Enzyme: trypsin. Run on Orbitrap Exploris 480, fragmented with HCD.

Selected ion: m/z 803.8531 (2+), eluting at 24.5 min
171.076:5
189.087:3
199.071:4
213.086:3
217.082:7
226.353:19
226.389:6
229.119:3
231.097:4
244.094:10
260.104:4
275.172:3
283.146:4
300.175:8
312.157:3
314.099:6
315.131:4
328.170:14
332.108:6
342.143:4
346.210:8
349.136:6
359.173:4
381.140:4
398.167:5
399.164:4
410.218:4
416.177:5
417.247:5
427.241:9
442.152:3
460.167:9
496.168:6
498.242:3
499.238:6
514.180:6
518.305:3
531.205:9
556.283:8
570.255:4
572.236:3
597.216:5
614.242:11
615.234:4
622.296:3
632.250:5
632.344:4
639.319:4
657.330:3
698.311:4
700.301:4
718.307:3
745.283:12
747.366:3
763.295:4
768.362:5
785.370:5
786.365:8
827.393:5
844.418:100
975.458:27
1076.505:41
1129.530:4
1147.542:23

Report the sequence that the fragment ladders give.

Precursor neutral mass is 1605.692 Da (m/z 803.8531, charge state 2+).

From a start of water plus a proton (19.018), the y ions read from the C-terminal end:
y2 275.172: +256.154 = a gap consistent with K + Q
y3 346.210: +71.038 = A
y4 417.247: +71.037 = A
y6 632.344: +215.097 = a gap consistent with N + T, or Q + S
y7 747.366: +115.022 = D
y8 844.418: +97.052 = P
y9 975.458: +131.040 = M
y10 1076.505: +101.047 = T
y11 1147.542: +71.037 = A
The last y ion falls 459.16 short of MH+, which corresponds to a gap of unknown composition

With a proton (1.007) as the starting point, the b ladder from the N-terminus reads:
b2 217.082: +216.075 = a gap consistent with D + T, or E + S
b3 332.108: +115.026 = D
b4 460.167: +128.059 = Q
b5 531.205: +71.038 = A
b6 632.250: +101.045 = T
b7 763.295: +131.045 = M

From these steps alone: (216.075 Da)DQATMPD(215.097 Da)AA(256.154 Da).

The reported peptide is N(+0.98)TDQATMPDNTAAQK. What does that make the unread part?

The gap of 216.075 is N(+0.98)T, calculated 216.075.
The gap of 215.097 is NT, calculated 215.091.
The gap of 256.154 is QK, calculated 256.154.
The whole peptide comes to 1605.694 Da, against 1605.692 measured.

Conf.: 0.98
Fragment ions:
189.087	a2
199.071	b2-H2O
213.086	int PD
217.082	b2
244.094	int DQ
275.172	y2
314.099	b3-H2O
315.131	int DQA
332.108	b3
346.210	y3
416.177	int TDQA
417.247	y4
442.152	b4-H2O
460.167	b4
514.180	b5-NH3
531.205	b5
570.255	int PDNTAA
614.242	b6-H2O
615.234	b6-NH3
632.250	b6
632.344	y6
745.283	b7-H2O
747.366	y7
763.295	b7
827.393	y8-NH3
844.418	y8
975.458	y9
1076.505	y10
1129.530	y11-H2O
1147.542	y11